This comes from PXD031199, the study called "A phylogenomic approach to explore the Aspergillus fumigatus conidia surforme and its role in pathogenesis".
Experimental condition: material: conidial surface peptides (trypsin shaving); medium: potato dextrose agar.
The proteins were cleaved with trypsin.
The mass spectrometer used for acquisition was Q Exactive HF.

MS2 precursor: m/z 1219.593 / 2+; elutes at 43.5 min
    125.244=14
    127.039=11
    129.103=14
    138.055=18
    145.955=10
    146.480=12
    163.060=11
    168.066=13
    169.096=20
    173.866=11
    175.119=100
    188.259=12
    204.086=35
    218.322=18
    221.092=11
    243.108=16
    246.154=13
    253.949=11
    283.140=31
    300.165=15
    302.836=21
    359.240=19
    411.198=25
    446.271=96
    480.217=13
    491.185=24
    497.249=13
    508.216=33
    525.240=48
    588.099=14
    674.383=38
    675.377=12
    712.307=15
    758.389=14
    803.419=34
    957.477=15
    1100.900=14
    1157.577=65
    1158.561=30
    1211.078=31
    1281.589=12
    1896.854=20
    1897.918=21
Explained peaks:
ion	m/z
y1+	175.12
y2+	246.15
y3+	359.24
y4+	446.27
y6+	674.38
y7+	803.42
y10+	1157.58
y17++	957.48
b2+	169.10
b3+	283.14
b4+	411.20
b5+	525.24
b5-NH3+	508.22
a5+	497.25
precursor-NH3++	1211.08
internal-NQ	243.11
Possible identities:
* PANQNPGNFANRPQEEVESIAR	99%
Mods: none
Share of listed intensity explained: 58%
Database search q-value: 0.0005
Residues the ladder does not order: P1-A2, P6-R12, P13-E15, V17-E18